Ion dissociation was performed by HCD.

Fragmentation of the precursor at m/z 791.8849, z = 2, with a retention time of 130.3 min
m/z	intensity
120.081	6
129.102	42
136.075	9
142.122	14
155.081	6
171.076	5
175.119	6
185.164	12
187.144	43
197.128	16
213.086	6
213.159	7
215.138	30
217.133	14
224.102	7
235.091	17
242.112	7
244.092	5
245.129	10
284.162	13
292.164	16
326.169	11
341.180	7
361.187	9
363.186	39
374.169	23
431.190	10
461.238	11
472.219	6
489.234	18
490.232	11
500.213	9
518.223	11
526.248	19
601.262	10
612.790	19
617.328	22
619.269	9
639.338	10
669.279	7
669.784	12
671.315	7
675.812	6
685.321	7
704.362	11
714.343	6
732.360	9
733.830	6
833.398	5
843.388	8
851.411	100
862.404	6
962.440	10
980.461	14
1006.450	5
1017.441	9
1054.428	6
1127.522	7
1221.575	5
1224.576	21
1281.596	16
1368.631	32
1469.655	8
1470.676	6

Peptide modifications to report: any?
Negative.

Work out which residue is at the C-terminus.
That is glutamate (E).

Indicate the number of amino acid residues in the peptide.
A total of 14 residues.

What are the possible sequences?
ITSGPFEPDLYKSE - 0.99

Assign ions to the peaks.
235.09 (y2), 363.19 (y3), 526.25 (y4), 639.34 (y5), 851.41 (y7), 980.46 (y8), 1127.52 (y9), 1224.58 (y10), 612.79 (y10²⁺), 1281.60 (y11), 1368.63 (y12), 215.14 (b2), 732.36 (b7), 833.40 (y7-H2O), 962.44 (y8-H2O), 675.81 (y12-H2O²⁺), 197.13 (b2-H2O), 284.16 (b3-H2O), 341.18 (b4-H2O), 714.34 (b7-H2O), 187.14 (a2), 704.36 (a7), 155.08 (int(GP)), 213.09 (int(PD)), 217.13 (int(PF-CO)), 224.10 (int(SGP-H2O)), 242.11 (int(SGP)), 245.13 (int(PF)), 292.16 (int(YK)), 326.17 (int(PDL)), 374.17 (int(PFE)), 431.19 (int(GPFE)), 489.23 (int(PDLY)), 617.33 (int(PDLYK)), 120.08 (Imm-F), 136.08 (Imm-Y)

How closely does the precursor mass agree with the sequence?
By calculation the m/z is 791.8854, which means an error of -0.6 ppm.